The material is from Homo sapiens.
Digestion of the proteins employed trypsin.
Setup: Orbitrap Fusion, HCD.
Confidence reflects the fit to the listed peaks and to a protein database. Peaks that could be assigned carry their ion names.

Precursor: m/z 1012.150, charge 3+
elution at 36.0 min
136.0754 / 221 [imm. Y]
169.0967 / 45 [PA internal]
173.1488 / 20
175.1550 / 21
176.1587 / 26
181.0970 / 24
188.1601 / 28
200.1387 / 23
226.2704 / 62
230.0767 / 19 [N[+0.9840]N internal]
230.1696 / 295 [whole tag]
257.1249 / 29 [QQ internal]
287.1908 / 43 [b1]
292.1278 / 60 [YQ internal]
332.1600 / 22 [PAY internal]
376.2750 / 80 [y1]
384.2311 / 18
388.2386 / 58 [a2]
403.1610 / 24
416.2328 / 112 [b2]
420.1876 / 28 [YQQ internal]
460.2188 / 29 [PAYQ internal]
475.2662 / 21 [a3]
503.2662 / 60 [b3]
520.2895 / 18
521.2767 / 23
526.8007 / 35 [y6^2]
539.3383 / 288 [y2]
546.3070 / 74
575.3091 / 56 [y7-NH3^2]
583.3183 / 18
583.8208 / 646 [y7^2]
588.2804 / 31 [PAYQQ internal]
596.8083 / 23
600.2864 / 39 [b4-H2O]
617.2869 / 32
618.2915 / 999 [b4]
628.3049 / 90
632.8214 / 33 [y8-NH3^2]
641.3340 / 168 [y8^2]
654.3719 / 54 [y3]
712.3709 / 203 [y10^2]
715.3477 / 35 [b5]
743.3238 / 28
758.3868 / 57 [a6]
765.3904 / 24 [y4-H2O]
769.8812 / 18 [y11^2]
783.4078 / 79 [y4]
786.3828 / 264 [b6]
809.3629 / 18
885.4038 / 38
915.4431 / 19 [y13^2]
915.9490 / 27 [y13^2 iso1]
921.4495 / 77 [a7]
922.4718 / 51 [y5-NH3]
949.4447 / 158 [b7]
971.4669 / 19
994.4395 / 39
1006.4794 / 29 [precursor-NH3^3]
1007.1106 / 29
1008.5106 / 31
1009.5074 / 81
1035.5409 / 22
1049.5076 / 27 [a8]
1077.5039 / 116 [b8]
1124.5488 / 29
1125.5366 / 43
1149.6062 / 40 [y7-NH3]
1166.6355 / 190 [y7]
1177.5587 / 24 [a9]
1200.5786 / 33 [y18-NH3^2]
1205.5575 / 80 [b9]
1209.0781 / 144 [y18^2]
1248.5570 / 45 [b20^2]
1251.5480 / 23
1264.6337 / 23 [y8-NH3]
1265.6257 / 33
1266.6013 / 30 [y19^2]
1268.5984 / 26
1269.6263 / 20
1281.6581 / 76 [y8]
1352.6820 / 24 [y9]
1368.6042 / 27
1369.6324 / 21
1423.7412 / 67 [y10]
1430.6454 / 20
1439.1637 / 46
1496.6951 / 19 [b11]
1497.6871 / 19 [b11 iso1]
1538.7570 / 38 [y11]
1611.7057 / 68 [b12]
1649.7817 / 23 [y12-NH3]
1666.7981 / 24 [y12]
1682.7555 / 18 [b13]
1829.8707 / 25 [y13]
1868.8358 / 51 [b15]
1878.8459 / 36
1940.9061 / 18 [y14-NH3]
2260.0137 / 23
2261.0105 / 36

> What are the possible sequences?
[+229.1629]-GESDPAYQQYQDAAN[+0.9840]NLREDYK[+229.1629]
ID confidence: confident

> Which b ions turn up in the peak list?
b1, b2, b3, b4, b5, b6, b7, b8, b9, b11, b12, b13, b15 and b20.